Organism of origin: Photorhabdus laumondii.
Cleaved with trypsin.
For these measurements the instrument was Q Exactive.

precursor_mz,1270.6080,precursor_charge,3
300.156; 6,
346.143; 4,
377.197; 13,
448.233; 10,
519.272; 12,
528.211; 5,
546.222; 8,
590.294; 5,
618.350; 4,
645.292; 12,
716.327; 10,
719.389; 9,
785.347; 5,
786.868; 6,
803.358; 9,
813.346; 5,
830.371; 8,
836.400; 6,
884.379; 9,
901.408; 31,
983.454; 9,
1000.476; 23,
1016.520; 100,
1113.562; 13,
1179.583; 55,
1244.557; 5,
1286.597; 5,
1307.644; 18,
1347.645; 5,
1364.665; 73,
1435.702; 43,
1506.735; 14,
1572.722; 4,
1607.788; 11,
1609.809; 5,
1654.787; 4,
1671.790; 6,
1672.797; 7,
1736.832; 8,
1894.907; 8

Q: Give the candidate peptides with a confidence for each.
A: AEVMDVANAVLDGTDAVMLSAETAAGQYPAETVAAMAR, confident

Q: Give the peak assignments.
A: 300.156 = b3+, 346.143 = internal-VMD, 377.197 = y3+, 448.233 = y4+, 519.272 = y5+, 528.211 = b5-H2O+, 546.222 = b5+, 590.294 = y11++, 645.292 = b6+, 716.327 = b7+, 719.389 = y7+, 813.346 = b8-NH3+, 830.371 = b8+, 884.379 = b9-NH3+, 901.408 = b9+, 983.454 = b10-NH3+, 1000.476 = b10+, 1016.520 = y10+, 1113.562 = b11+, 1179.583 = y11+, 1307.644 = y12+, 1347.645 = y13-NH3+, 1364.665 = y13+, 1435.702 = y14+, 1506.735 = y15+, 1572.722 = b16+, 1607.788 = y16+, 1671.790 = b17+, 1672.797 = b17+ iso1, 1736.832 = y17+, 1894.907 = y19+

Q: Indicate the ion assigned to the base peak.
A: The ion y10+ gives the peak at m/z 1016.520; it corresponds to the last 10 residues (PAETVAAMAR), charge 1+.